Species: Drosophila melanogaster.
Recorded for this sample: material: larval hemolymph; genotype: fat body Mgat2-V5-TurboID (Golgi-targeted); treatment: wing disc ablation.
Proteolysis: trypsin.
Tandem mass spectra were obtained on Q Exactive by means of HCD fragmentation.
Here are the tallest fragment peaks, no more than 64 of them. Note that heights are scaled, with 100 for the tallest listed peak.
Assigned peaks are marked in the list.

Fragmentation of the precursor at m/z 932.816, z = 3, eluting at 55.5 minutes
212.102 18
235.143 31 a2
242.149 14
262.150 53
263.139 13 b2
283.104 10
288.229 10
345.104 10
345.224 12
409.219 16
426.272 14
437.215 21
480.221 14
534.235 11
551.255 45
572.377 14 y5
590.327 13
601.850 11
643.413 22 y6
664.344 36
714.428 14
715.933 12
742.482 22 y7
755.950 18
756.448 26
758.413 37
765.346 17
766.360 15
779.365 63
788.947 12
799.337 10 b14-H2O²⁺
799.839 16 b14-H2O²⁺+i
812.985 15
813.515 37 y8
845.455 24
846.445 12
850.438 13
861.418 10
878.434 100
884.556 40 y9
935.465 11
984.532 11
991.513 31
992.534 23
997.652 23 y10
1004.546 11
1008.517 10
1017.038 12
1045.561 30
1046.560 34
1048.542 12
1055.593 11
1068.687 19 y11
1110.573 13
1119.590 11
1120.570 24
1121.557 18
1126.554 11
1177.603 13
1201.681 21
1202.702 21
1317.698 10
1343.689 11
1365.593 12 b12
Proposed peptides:
  YVAEEADKTDDQYSLAIAAVALQLAK (90%)
Mods: none | Molecular formula: C124H198N30O43 | Theoretical neutral mass: 2795.4229 Da | Explained intensity: 20% | Cleavages seen: 9 of 25 | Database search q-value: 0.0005